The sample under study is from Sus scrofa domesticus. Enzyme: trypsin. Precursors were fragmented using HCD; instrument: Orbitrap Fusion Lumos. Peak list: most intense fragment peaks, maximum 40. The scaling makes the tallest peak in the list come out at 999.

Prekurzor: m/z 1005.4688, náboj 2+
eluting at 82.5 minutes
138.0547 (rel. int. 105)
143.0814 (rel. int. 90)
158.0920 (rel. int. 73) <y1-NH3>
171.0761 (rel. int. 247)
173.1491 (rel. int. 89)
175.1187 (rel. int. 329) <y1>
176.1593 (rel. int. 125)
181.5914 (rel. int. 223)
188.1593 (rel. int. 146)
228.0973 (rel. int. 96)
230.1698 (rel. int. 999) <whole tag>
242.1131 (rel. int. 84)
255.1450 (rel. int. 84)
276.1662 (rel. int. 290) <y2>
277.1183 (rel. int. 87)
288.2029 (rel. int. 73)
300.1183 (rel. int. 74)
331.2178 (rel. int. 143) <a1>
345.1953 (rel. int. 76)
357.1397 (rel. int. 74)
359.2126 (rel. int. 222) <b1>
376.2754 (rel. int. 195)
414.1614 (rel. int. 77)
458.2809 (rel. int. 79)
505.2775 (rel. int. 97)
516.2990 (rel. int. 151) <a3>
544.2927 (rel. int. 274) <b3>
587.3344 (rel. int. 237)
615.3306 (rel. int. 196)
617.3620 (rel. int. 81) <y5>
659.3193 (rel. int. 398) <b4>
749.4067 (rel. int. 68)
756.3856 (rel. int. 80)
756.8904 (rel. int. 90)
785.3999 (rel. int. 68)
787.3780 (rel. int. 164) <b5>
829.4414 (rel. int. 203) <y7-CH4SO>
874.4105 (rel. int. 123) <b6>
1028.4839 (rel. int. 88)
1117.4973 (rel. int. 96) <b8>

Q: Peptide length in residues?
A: 15 amino acid residues.

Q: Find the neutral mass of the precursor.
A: Neutral mass: 2008.923 Da; formula: (m/z − 1.00728) × 2.

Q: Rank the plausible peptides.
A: [TMT6plex]-EGQDQSQDM[Oxidation]ELVETR (high)

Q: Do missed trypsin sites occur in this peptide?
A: No missed cleavages.

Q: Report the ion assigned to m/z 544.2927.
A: The ion b3 accounts for m/z 544.2927: the first 3 residues (EGQ), charge 1+.

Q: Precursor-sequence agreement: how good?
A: Error +1.0 ppm vs. calculated m/z 1005.4678.